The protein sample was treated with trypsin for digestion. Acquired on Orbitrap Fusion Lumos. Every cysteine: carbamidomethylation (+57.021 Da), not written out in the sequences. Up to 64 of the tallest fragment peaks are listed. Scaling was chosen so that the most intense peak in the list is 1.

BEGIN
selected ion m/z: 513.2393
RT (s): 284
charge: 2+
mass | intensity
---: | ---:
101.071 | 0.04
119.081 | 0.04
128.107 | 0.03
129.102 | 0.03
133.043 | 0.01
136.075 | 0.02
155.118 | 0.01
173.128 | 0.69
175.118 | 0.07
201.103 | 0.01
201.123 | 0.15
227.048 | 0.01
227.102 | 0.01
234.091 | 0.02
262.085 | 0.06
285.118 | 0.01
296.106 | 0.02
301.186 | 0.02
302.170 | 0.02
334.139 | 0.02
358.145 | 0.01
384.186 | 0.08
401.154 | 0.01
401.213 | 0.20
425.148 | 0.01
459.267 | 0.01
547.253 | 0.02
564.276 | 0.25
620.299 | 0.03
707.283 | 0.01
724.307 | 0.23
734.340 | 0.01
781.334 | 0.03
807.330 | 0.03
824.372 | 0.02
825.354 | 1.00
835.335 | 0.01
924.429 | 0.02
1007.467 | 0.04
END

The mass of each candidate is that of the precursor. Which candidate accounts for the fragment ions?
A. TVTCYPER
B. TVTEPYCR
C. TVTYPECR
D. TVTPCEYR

(A)

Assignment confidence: 99%
Ion assignments:
133.043,imm(C(cam))
136.075,imm(Y)
173.128,a(2)
175.118,y(1)
201.123,b(2)
227.102,int. PE
234.091,int. TC-CO
262.085,int. TC
302.170,b(3)
384.186,y(3)-NH3
401.213,y(3)
425.148,int. TCY
547.253,y(4)-NH3
564.276,y(4)
707.283,y(5)-NH3
724.307,y(5)
825.354,y(6)
924.429,y(7)